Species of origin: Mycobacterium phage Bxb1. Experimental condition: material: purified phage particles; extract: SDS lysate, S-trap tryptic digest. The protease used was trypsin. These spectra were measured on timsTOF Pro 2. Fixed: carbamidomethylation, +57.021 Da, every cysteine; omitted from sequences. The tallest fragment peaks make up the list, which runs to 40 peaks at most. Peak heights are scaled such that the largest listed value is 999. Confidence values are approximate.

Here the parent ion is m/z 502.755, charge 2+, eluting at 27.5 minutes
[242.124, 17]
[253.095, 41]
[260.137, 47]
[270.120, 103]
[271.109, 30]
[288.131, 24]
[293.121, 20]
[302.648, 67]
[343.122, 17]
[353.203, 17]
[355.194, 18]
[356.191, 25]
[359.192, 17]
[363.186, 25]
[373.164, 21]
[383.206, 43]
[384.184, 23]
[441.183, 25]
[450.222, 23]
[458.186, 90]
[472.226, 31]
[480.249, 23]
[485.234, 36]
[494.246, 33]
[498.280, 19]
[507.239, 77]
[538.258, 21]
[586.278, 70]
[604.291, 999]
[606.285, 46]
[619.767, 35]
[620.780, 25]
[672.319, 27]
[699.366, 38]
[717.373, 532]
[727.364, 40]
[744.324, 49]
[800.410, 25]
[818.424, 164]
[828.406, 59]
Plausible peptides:
  WTLPGSSEK (0.99)
Mods: none | Formula: C45H69N11O15 | Theoretical neutral mass: 1003.4975 Da | Backbone bonds with an ion: 6 of 8 | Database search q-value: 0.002 | Source protein: Minor tail protein (23, Q9B098) | Location: 205-213 | Precursor neutral mass: 1003.495 Da | Order not fixed by the main ion series: S7-K9
Annotated peaks:
m/z 363.19: y3
m/z 450.22: y4
m/z 507.24: y5
m/z 604.29: y6
m/z 302.65: y6²⁺
m/z 717.37: y7
m/z 359.19: y7²⁺
m/z 818.42: y8
m/z 288.13: b2
m/z 586.28: y6-H2O
m/z 699.37: y7-H2O
m/z 800.41: y8-H2O
m/z 270.12: b2-H2O
m/z 383.21: b3-H2O
m/z 260.14: a2
m/z 494.25: prec-NH3²⁺
m/z 355.19: internal LPGS
m/z 458.19: internal PGSSE